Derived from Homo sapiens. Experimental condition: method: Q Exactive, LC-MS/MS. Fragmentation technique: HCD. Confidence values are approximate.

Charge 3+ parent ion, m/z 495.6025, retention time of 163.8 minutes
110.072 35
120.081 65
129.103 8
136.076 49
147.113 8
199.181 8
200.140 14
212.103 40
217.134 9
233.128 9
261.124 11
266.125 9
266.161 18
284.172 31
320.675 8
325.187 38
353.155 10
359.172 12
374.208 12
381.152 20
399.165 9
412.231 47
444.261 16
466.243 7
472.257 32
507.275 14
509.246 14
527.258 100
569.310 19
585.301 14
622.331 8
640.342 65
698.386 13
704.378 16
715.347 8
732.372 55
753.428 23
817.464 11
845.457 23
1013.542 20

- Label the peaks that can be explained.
  m/z 147.113: y1 +K
m/z 284.172: y2 +H
m/z 412.231: y4 +GA
m/z 527.258: y5 +D
m/z 640.342: y6 +I
m/z 320.675: y6++
m/z 753.428: y7 +L
m/z 1013.542: y9 +PY
m/z 507.275: y9++
m/z 359.172: b3 +FPN
m/z 472.257: b4 +L
m/z 569.310: b5 +P
m/z 732.372: b6 +Y
m/z 845.457: b7 +L
m/z 129.103: y1-H2O
m/z 266.161: y2-H2O
m/z 509.246: y5-H2O
m/z 622.331: y6-H2O
m/z 715.347: b6-NH3
m/z 217.134: a2
m/z 444.261: a4
m/z 704.378: a6
m/z 817.464: a7
m/z 212.103: int PN
m/z 233.128: int PY-CO
m/z 261.124: int PY
m/z 266.125: int GAH
m/z 325.187: int PNL
m/z 374.208: int LPY
m/z 381.152: int DGAH
m/z 585.301: int PNLPY
m/z 698.386: int PNLPYL
m/z 110.072: imm. H
m/z 120.081: imm. F
m/z 136.076: imm. Y

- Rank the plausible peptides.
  {"FPNLPYLIDGAHK": "99%"}

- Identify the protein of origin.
  Glutathione S-transferase Mu 4 (GSTM4, Q03013), residues 57 to 69; number of other genes with the same peptide: 2.

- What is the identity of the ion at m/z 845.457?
  The peak at m/z 845.457 is assigned to b7, which represents the first 7 residues (FPNLPYL), charge 1+.

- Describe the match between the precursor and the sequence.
  Since the calculated m/z is 495.6014, the error works out to +2.2 ppm.